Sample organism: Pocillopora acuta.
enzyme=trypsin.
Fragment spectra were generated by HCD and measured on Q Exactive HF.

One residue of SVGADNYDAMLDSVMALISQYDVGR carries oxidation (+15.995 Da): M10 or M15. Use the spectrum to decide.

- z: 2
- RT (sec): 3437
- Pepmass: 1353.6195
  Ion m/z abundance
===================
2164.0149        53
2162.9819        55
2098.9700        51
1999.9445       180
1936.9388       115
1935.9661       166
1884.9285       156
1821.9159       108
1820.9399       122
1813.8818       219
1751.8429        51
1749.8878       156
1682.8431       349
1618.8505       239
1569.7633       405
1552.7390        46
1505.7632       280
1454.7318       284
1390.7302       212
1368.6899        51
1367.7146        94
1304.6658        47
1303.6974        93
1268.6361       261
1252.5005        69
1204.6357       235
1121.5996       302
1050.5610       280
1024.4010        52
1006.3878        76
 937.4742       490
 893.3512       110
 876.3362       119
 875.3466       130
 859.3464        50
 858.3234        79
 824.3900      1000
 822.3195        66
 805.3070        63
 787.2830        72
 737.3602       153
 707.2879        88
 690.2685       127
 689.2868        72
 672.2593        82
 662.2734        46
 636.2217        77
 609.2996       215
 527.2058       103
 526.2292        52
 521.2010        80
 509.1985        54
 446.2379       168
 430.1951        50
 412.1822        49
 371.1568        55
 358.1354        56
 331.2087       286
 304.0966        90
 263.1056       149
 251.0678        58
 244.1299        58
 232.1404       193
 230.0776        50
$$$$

Assigned site M15: SVGADNYDAMLDSVM(ox)ALISQYDVGR. Ion(s) y13 at 1454.7318, y14 at 1569.7633 and y15 at 1682.8431: match for M15, no match for M10.

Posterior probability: 99%
Peak annotations: 824.3900 (y7) | 937.4742 (y8) | 1569.7633 (y14) | 1682.8431 (y15) | 1121.5996 (y10) | 331.2087 (y3) | 1454.7318 (y13) | 1050.5610 (y9) | 1505.7632 (y14-CH4SO) | 1268.6361 (y11) | 1618.8505 (y15-CH4SO) | 1204.6357 (y11-CH4SO) | 1813.8818 (y16) | 609.2996 (y5) | 1390.7302 (y13-CH4SO) | 232.1404 (y2) | 1999.9445 (y18) | 446.2379 (y4) | 1884.9285 (y17) | 1749.8878 (y16-CH4SO) | 737.3602 (y6) | 875.3466 (b9-H2O) | 690.2685 (b7-NH3) | 876.3362 (b9-NH3) | 893.3512 (b9) | 527.2058 (b6-NH3) | 1367.7146 (y12) | 1303.6974 (y12-CH4SO) | 707.2879 (b7) | 1006.3878 (b10-H2O) | 689.2868 (b7-H2O) | 1252.5005 (b12) | 822.3195 (b8) | 805.3070 (b8-NH3) | 244.1299 (b3) | 358.1354 (internal GADN) | 2162.9819 (y19) | 1024.4010 (b10) | 526.2292 (b6-H2O) | 430.1951 (b5) | 230.0776 (internal DN) | 412.1822 (b5-H2O) | 1552.7390 (y14-NH3)